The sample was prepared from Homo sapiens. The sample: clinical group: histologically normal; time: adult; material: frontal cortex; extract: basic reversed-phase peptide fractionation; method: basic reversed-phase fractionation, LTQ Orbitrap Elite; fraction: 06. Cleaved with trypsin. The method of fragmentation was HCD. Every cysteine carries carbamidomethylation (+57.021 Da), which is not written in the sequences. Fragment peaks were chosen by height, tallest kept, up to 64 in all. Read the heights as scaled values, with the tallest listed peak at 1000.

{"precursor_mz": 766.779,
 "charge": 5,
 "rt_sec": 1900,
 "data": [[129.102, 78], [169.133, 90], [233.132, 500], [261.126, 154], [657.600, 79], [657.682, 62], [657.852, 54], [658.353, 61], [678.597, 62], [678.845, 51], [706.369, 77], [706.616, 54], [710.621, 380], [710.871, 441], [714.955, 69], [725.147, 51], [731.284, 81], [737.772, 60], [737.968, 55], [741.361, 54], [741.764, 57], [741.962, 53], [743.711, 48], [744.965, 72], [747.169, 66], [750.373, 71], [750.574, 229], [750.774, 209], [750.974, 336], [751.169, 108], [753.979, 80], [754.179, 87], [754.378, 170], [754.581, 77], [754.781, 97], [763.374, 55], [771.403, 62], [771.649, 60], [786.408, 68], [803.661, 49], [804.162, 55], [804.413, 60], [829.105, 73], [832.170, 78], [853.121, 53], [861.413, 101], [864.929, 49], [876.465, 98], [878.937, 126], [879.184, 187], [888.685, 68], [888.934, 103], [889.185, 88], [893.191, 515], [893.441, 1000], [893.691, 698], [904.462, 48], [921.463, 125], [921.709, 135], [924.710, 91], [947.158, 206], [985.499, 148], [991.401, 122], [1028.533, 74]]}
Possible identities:
1. M[+15.9949]LGGDEEKDPDAAKKEEERQEALRQAEEERKAK, 0.90
Mods: oxidation on M1
Chemical formula: C156H261N49O61S
Calculated monoisotopic mass: 3828.8548 Da
Explained intensity: 23%
Bonds covered: 8 of 32
Species: Homo sapiens
Residues the ladder does not order: M1-L2, G3-K8, P10-D11, E18-K33
Fragment ions:
a(2) 233.132
y(24)^3 947.158
precursor-CH4SO^5+2i 754.378
b(2) 261.126
y(25)^3 985.499
b(9) 991.401
y(22)^3 876.465
precursor-CH4SO^5+i 754.179
precursor-CH4SO^5 753.979
y(1)-H2O 129.102
precursor-CH4SO^5+3i 754.581
y(20)^3 829.105
y(19)^3 786.408
y(16)^3 657.682
precursor-NH3^5 763.374
y(18)^3 743.711